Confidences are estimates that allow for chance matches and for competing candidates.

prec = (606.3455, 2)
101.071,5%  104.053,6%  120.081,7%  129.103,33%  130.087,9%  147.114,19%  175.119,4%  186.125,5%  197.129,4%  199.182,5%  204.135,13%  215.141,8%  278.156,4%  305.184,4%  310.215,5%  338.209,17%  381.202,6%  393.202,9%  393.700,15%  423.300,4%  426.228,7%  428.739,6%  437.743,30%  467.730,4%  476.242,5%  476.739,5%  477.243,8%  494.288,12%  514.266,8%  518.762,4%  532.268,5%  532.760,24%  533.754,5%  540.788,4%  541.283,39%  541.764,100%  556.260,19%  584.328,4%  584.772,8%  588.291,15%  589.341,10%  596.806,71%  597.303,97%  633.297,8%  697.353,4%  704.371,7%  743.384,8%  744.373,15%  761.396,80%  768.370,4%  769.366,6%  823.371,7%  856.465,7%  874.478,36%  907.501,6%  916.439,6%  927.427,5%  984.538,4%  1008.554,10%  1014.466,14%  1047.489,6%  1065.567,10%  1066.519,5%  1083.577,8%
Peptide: (pyro)-ELIIGDRQTGK [likely, 70%]
Ion assignments:
101.071	immonium Q
129.103	y1-H2O
130.087	y1-NH3
147.114	y1
186.125	y2-H2O
197.129	a2
204.135	y2
305.184	y3
310.215	a3
338.209	b3
381.202	y7^2+
428.739	y8-H2O^2+
437.743	y8^2+
494.288	y9^2+
589.341	y5
704.371	y6
743.384	y7-H2O
744.373	y7-NH3
761.396	y7
856.465	y8-H2O
874.478	y8
907.501	b8
1008.554	b9
1065.567	b10

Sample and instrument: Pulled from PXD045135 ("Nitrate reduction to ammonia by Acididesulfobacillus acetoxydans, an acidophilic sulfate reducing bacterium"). The sample under study is from Acididesulfobacillus acetoxydans. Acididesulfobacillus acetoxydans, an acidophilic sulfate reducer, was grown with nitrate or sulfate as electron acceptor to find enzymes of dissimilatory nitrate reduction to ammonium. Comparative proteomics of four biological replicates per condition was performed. Experimental condition: strain: DSM 29876; material: cells; medium: anoxic basal medium with glycerol and yeast extract; time: mid-exponential phase; treatment: nitrate as electron acceptor (20 mM nitrate). Enzymatic digestion was performed using trypsin. The spectra come from Orbitrap Exploris 480, and fragmentation was by HCD.